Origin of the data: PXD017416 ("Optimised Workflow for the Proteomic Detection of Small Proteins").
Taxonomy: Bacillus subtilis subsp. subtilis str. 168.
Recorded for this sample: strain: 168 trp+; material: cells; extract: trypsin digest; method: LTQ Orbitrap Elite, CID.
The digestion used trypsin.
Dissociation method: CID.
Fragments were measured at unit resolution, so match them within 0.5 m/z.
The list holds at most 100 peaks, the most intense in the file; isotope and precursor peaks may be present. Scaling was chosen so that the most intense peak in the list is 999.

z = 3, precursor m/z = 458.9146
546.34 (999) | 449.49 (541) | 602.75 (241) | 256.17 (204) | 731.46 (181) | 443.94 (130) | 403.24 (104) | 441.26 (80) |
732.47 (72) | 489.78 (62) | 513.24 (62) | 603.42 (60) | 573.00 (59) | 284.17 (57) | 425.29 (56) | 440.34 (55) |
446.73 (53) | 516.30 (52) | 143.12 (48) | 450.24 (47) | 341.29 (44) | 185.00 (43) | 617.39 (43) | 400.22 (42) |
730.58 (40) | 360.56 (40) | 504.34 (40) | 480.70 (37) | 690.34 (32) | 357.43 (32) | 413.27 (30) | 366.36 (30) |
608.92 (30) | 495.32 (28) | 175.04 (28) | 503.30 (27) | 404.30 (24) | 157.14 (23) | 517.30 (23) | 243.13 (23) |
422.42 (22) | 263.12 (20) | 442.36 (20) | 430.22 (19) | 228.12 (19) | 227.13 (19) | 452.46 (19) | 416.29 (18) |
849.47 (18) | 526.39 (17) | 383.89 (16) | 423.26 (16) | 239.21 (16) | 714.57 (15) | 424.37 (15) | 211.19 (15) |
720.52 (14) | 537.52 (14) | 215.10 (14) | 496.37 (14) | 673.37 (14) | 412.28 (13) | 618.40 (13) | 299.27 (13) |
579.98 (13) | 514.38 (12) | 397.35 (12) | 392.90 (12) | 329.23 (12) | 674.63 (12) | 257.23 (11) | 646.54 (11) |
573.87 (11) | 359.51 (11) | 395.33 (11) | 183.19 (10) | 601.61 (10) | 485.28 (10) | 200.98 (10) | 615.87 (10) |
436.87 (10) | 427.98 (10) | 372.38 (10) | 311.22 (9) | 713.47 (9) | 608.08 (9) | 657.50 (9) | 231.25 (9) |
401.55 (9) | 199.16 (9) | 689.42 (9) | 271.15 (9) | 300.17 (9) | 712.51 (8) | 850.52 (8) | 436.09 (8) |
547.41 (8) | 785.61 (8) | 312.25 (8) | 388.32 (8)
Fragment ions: 143.12 a(1) | 256.17 a(2) | 284.17 b(2) | 425.29 y(7) 2+ | 489.78 y(8) 2+ | 503.30 y(4) | 546.34 y(9) 2+ | 602.75 y(10) 2+
Best hit: [+57.0215]-LLIEEGC[+57.0215]DIKK [high]
Modifications: carbamidomethylation on the N-terminus and carbamidomethylation on C7
Calculated monoisotopic mass: 1373.7225 Da
Precursor error: -0.3 ppm
Share of listed intensity explained: 37%
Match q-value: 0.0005
Order taken from the database: E5-C7, D8-K11